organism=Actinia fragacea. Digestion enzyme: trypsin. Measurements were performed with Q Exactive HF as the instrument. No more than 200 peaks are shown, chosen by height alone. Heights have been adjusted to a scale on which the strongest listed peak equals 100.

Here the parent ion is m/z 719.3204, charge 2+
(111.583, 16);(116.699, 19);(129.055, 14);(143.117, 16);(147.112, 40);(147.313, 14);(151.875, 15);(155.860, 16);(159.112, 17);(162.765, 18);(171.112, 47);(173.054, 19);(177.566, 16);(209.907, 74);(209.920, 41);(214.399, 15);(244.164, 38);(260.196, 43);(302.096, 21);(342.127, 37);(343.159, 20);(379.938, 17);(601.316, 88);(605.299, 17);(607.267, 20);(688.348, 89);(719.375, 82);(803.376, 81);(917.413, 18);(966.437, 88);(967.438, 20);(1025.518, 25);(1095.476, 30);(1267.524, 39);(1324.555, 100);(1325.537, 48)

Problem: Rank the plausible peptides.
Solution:
  IGGDEYDSPEDIK - almost certain

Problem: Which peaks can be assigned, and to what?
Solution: [(147.112, "y1+"), (260.196, "y2+"), (601.316, "y5+"), (688.348, "y6+"), (803.376, "y7+"), (966.437, "y8+"), (1095.476, "y9+"), (1267.524, "y11+"), (1324.555, "y12+"), (171.112, "b2+"), (343.159, "b4+"), (143.117, "a2+"), (173.054, "int. GD"), (302.096, "int. GDE"), (342.127, "int. PED"), (967.438, "y8+ M+1")]

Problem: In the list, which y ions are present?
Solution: y1, y2, y5, y6, y7, y8, y9, y11 and y12.

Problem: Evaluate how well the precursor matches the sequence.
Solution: With a calculated m/z of 719.3226, the error comes to -3.1 ppm.

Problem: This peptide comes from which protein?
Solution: Sodium/calcium exchanger NCL1-like isoform X1 (LOC116296137, A0A6P8I4W2, Actinia tenebrosa), residues 290 to 302.

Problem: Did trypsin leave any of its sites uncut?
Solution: There are none.